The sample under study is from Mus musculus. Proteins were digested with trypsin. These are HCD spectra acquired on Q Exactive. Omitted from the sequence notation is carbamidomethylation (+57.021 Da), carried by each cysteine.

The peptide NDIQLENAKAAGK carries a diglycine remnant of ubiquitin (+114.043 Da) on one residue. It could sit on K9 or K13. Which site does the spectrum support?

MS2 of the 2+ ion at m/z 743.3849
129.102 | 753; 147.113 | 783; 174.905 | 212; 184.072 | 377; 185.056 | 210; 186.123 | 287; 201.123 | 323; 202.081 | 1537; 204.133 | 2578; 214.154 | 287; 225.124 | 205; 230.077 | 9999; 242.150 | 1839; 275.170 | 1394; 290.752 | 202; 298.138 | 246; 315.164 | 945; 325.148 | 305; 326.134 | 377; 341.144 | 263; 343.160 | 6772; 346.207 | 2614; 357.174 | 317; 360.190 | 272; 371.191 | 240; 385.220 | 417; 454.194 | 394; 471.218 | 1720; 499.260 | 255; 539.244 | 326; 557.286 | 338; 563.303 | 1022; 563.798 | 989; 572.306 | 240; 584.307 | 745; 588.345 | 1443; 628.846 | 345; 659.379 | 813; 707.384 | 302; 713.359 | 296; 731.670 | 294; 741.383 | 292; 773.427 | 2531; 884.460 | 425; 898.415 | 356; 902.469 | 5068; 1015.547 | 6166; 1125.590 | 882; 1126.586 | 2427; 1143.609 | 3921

Ion evidence (y2 at 204.133, y3 at 275.170 and y4 at 346.207) fits K9, not K13. K9 is the modified position, so the peptide reads NDIQLENAK[GG]AAGK.

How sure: firm
Interpreted peaks: 147.113: y1, 204.133: y2, 275.170: y3, 346.207: y4, 588.345: y5, 659.379: y6, 773.427: y7, 902.469: y8, 1015.547: y9, 1143.609: y10, 572.306: y10++, 628.846: y11++, 230.077: b2, 343.160: b3, 471.218: b4, 584.307: b5, 898.415: b8, 129.102: y1-H2O, 186.123: y2-H2O, 884.460: y8-H2O, 1125.590: y10-H2O, 1126.586: y10-NH3, 563.303: y10-H2O++, 563.798: y10-NH3++, 325.148: b3-H2O, 326.134: b3-NH3, 454.194: b4-NH3, 202.081: a2, 315.164: a3, 214.154: internal IQ-CO, 242.150: internal IQ, 357.174: internal DIQ, 371.191: internal QLE, 385.220: internal AK[GG]A, 499.260: internal NAK[GG]A